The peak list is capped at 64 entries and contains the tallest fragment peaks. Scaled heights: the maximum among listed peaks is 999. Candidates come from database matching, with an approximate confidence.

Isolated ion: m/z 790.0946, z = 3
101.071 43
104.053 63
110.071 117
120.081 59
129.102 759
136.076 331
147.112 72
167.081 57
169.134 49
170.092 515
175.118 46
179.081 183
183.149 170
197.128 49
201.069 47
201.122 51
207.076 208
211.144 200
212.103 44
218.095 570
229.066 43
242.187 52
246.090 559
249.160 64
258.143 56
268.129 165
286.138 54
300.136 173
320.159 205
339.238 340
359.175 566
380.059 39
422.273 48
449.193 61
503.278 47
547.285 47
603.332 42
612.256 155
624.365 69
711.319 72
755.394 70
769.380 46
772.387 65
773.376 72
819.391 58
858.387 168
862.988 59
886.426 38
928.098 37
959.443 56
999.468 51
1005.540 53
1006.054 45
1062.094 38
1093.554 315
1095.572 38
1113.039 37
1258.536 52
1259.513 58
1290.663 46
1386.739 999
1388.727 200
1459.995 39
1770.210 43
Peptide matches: {"NMLPSTPLKPPVPNLHEDIQK": "very likely"}
Molecular formula: C106H174N28O31S | Theoretical neutral mass: 2367.2621 Da | Error: -0.0 ppm | Intensity explained: 55% | Cleavages seen: 8 of 20 | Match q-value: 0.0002 | Protein: Protein transport protein Sec24A (SEC24A, O95486) | Taxon: Homo sapiens | Residues the ladder does not order: N1-M2, P4-T6, P7-K9, P10-V12, P13-L15, H16-E17, D18-Q20
Ion assignments:
101.071 43 immonium Q
104.053 63 immonium M
110.071 117 immonium H
120.081 59 ?
129.102 759 y1-H2O
136.076 331 ?
147.112 72 y1
167.081 57 ?
169.134 49 ?
170.092 515 ?
175.118 46 ?
179.081 183 ?
183.149 170 ?
197.128 49 ?
201.069 47 ?
201.122 51 ?
207.076 208 ?
211.144 200 ?
212.103 44 ?
218.095 570 a2
229.066 43 b2-NH3
242.187 52 ?
246.090 559 b2
249.160 64 ?
258.143 56 y2-NH3
268.129 165 int PST-H2O
286.138 54 int PST
300.136 173 ?
320.159 205 ?
339.238 340 int PLK
359.175 566 b3
380.059 39 ?
422.273 48 int KPPV
449.193 61 ?
503.278 47 y4
547.285 47 y9^2+
603.332 42 ?
612.256 155 ?
624.365 69 ?
711.319 72 ?
755.394 70 ?
769.380 46 y6
772.387 65 ?
773.376 72 ?
819.391 58 ?
858.387 168 ?
862.988 59 y15^2+
886.426 38 ?
928.098 37 ?
959.443 56 ?
999.468 51 ?
1005.540 53 y18^2+
1006.054 45 ?
1062.094 38 y19^2+
1093.554 315 y9
1095.572 38 ?
1113.039 37 ?
1258.536 52 ?
1259.513 58 ?
1290.663 46 ?
1386.739 999 y12
1388.727 200 ?
1459.995 39 ?
1770.210 43 ?

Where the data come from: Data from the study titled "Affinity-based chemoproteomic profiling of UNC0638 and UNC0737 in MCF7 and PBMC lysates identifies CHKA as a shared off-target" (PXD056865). The material is from Homo sapiens. Digested with trypsin. Instrument of acquisition: Q Exactive. The peak lists were processed by MaxQuant, which moves fragments of known charge to their 1+ m/z.